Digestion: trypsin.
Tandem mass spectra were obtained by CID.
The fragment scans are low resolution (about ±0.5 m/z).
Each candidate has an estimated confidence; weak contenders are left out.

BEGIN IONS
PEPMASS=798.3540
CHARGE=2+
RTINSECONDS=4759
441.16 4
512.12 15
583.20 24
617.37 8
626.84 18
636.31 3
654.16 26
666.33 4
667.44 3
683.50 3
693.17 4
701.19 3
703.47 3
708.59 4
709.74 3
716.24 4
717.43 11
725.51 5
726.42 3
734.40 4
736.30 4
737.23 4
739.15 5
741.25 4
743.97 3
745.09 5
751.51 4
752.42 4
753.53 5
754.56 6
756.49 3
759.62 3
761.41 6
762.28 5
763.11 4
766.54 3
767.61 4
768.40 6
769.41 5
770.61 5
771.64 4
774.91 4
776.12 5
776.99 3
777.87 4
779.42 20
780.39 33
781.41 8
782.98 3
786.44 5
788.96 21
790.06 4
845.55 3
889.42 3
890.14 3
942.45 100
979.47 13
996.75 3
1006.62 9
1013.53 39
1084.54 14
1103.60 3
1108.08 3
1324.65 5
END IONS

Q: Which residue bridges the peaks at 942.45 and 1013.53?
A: The step is 71.08; alanine (A) has residue mass 71.04 and matches it.

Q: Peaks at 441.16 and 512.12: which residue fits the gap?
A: They sit 70.96 apart, and that matches alanine (A) (residue mass 71.04).

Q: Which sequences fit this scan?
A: C(+39.99)EAPAAAPEVSEEPR
Confidence: 85%
Other contenders: none found

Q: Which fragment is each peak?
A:
441.16 → b4
512.12 → b5
583.20 → b6
617.37 → y5
626.84 → y12^2+
636.31 → b7-18
654.16 → b7
845.55 → y7
942.45 → y8
979.47 → b10
1013.53 → y9
1084.54 → y10
1324.65 → b13

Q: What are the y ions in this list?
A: y5, y7, y8, y9, y10 and y12.

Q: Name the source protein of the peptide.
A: Neurogenic locus notch homolog protein 3 (NOTCH3, Q9UM47), residues 1372 to 1386.

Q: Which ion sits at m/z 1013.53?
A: The peak at m/z 1013.53 belongs to y9, i.e. the last 9 residues (APEVSEEPR), charge 1+.

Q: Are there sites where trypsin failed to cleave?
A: Count: 0.